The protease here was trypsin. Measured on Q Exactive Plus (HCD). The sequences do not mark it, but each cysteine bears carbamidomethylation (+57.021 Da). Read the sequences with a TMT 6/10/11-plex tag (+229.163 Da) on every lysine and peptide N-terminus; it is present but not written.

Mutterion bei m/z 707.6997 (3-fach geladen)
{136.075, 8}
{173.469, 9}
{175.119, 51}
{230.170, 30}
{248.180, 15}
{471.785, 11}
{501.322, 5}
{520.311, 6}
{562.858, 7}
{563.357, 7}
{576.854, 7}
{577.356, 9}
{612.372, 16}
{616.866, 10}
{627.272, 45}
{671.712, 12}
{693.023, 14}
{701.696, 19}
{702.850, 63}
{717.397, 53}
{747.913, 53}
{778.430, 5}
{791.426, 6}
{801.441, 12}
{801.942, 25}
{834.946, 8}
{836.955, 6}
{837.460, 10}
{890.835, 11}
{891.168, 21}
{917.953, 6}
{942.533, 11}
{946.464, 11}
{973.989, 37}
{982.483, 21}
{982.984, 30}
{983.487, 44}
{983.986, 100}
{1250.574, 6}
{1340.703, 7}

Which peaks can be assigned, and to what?
| m/z | ion |
|---|---|
| 136.075 | imm(Y) |
| 175.119 | y1 |
| 230.170 | intact tag |
| 501.322 | b3 |
| 616.866 | b8 2+ |
| 627.272 | y5 |
| 701.696 | parent-H2O 3+ |
| 702.850 | y10 2+ |
| 717.397 | b5 |
| 747.913 | b10 2+ |
| 791.426 | b11 2+ |
| 834.946 | b12 2+ |
| 917.953 | y14 2+ |
| 973.989 | b14 2+ |

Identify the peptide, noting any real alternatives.
GTLTDGTKFDSSYDR 99%

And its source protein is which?
peptidylprolyl isomerase (CTHT_0068320, G0SH14, Chaetomium thermophilum), residues 35 to 49.

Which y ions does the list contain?
y1, y5, y10 and y14.

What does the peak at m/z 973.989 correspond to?
m/z 973.989 corresponds to b14 2+, i.e. the first 14 residues (GTLTDGTKFDSSYD), charge 2+.